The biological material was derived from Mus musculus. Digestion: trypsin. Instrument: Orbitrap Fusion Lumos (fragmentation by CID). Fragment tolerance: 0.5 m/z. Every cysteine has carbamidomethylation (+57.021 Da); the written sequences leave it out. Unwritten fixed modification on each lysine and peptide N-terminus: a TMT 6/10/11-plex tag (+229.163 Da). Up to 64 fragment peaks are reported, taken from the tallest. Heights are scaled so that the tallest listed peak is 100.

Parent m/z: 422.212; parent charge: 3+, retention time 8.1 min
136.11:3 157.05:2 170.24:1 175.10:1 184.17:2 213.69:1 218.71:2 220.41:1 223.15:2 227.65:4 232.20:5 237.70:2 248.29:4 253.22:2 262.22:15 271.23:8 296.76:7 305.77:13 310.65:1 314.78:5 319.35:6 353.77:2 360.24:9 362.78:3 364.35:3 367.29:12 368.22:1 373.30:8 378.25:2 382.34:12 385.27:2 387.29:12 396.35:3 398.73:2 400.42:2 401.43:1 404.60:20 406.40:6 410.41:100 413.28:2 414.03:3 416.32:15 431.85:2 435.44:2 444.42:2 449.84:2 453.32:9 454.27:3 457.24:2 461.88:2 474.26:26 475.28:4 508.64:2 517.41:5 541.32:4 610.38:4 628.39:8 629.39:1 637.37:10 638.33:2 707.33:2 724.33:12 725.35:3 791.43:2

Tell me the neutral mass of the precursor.
Using (m/z − 1.00728) × 3, the mass is 1263.614 Da.

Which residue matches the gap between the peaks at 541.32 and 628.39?
Here the gap is 87.07, a match for serine (S) with its residue mass of 87.03.

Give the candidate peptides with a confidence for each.
1) HSSSYNQGR - 99%

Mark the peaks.
232.20 y2
360.24 y3
474.26 y4
637.37 y5
319.35 y5++
724.33 y6
362.78 y6++
406.40 y7++
367.29 b1
184.17 b1++
227.65 b2++
541.32 b3
271.23 b3++
628.39 b4
314.78 b4++
396.35 b5++
453.32 b6++
517.41 b7++
457.24 y4-NH3
262.22 b3-H2O++
610.38 b4-H2O
305.77 b4-H2O++
387.29 b5-H2O++
416.32 prec-H2O+++
136.11 immonium Y
368.22 b1 iso1
475.28 y4 iso1
629.39 b4 iso1
638.33 y5 iso1
725.35 y6 iso1

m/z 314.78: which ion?
For m/z 314.78, the assignment is b4++: the first 4 residues (HSSS), charge 2+.